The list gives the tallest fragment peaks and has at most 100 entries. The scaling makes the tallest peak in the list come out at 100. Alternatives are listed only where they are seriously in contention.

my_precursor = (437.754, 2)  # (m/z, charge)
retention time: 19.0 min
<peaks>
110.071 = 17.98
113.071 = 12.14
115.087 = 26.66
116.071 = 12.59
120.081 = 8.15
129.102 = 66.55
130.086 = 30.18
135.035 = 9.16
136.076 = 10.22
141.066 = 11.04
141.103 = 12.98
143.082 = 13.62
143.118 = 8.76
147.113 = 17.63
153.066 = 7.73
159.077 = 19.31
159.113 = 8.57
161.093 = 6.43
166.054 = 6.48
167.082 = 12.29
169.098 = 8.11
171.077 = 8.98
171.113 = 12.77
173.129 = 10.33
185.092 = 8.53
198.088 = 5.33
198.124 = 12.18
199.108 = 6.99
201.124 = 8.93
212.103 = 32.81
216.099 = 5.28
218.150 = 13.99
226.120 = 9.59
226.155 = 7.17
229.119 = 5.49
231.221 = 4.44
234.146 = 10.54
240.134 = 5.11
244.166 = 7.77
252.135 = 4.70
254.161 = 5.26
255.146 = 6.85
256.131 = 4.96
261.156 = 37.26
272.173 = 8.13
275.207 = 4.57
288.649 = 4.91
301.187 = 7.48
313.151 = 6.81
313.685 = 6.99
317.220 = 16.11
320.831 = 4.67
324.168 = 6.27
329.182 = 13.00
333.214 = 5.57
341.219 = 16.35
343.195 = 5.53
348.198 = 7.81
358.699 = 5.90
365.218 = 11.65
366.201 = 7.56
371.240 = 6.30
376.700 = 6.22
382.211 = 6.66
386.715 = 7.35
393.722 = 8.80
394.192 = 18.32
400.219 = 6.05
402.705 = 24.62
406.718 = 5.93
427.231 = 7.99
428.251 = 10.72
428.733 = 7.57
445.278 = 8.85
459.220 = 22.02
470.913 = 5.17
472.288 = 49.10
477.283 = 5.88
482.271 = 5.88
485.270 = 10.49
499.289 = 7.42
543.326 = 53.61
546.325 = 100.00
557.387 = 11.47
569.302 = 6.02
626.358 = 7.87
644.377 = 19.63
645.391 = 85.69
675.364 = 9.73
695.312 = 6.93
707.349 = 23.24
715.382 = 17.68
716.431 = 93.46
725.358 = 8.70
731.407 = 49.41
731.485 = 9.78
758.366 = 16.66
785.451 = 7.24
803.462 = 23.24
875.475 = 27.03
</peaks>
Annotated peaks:
147.11,y1 +K
218.15,y2 +A
317.22,y3 +V
445.28,y4 +Q
546.33,y5 +T
645.39,y6 +V
716.43,y7 +A
803.46,y8 +S
159.08,b2 +AS
329.18,b4 +AV
129.10,y1-H2O
130.09,y1-NH3
201.12,y2-NH3
428.25,y4-NH3
785.45,y8-H2O
393.72,y8-NH3²⁺
141.07,b2-H2O
212.10,b3-H2O
301.19,a4
400.22,int AVTQ
Putative peptide: ASAVTQVAK 99%
Modified residues: none | Chemical formula: C37H67N11O13 | Monoisotopic mass: 873.4920 Da | Share of listed intensity explained: 38% | Bonds covered: 8 of 8 | Protein match: Sec1 family domain-containing protein 1 (SCFD1, Q8WVM8) | Precursor neutral mass: 873.493 Da | Stretches of unproven order: none

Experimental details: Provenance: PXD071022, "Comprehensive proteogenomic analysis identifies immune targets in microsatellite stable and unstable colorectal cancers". Species of origin: Homo sapiens. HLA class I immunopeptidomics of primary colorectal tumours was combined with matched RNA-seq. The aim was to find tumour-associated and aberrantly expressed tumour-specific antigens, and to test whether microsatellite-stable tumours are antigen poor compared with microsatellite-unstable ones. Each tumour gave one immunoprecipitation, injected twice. The sample: material: primary tumor tissue (colon); clinical group: colorectal adenocarcinoma; extract: HLA class I peptides (W6/32 immunoprecipitation). These peptides were analyzed without prior protease digestion. The peptides were measured on Orbitrap Ascend.